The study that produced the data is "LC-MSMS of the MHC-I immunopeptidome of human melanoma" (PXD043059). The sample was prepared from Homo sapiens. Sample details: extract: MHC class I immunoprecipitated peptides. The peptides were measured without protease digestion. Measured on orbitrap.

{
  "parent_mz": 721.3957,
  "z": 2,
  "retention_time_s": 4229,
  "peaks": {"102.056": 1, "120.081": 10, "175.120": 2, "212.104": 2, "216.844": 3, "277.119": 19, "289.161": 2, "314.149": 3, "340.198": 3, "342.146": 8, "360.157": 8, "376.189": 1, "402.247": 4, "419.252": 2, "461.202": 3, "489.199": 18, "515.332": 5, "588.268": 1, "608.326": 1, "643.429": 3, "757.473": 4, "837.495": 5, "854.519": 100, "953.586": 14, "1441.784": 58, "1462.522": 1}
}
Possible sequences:
* [-17.0265]-QTFEVPNKIINR (prob. 99%)
Mods: cyclisation to pyroglutamate on the N-terminus
Error: +3.0 ppm
Intensity explained: 97%
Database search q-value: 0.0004
Protein match: Gamma-interferon-inducible protein 16 (IFI16, Q16666)
Protein positions: 286-297
Organism: Homo sapiens
Measured neutral mass: 1440.777 Da
Fragment ions:
175.120,y1
289.161,y2
402.247,y3
515.332,y4
643.429,y5
757.473,y6
854.519,y7
953.586,y8
360.157,b3
489.199,b4
588.268,b5
837.495,y7-NH3
419.252,y7-NH3++
342.146,b3-H2O
461.202,a4
1441.784,precursor
212.104,int PN
277.119,int FE
340.198,int PNK
376.189,int FEV
102.056,E immonium
120.081,F immonium